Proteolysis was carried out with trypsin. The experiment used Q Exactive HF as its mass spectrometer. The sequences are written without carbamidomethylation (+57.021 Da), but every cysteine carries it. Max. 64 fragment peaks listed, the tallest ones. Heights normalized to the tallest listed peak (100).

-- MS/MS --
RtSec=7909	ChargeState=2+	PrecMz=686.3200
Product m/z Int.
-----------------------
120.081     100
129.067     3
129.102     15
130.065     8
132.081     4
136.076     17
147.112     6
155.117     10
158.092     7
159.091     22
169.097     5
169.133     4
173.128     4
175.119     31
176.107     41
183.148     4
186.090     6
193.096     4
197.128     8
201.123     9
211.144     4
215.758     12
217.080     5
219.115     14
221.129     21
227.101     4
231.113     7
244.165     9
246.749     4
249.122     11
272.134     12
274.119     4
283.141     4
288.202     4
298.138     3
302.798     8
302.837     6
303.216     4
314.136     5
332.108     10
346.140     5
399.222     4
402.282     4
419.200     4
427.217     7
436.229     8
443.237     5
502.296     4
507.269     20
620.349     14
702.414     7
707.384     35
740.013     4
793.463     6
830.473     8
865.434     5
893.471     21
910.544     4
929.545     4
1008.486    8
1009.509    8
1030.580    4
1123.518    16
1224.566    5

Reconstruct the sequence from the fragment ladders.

The precursor is at m/z 686.3200, its charge is 2+, and its neutral mass is 1370.625 Da.

y-ion ladder, read starting at the C-terminus, from H2O plus a proton (19.018):
y1 175.119: +156.101 = R
y3 436.229: +261.110 = possibly F + N
y4 507.269: +71.040 = A
y5 620.349: +113.080 = L/I
y6 707.384: +87.035 = S
y7 893.471: +186.087 = W
y8 1008.486: +115.015 = D
y9 1123.518: +115.032 = D
y10 1224.566: +101.048 = T
Last y ion to whole peptide (MH+): 147.07 = F

Result: FTDDWSLA[261.110 Da]R, incomplete where a mass is shown. Each L may be isoleucine.

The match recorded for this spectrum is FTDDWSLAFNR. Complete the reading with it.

261.110: FN, 261.111 by calculation
Total: 1370.626 Da calculated, 1370.625 Da from the precursor.

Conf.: confident
Labelled peaks: immonium F (120.08) | y1-NH3 (158.09) | immonium W (159.09) | internal SL-CO (173.13) | y1 (175.12) | internal SL (201.12) | internal TD (217.08) | internal AF (219.12) | a2 (221.13) | b2-H2O (231.11) | b2 (249.12) | y2-NH3 (272.13) | internal WS (274.12) | internal TDD (332.11) | b3-H2O (346.14) | y3-NH3 (419.20) | y3 (436.23) | y4 (507.27) | y5 (620.35) | y6 (707.38) | y7 (893.47) | y8 (1008.49) | y9 (1123.52) | y10 (1224.57)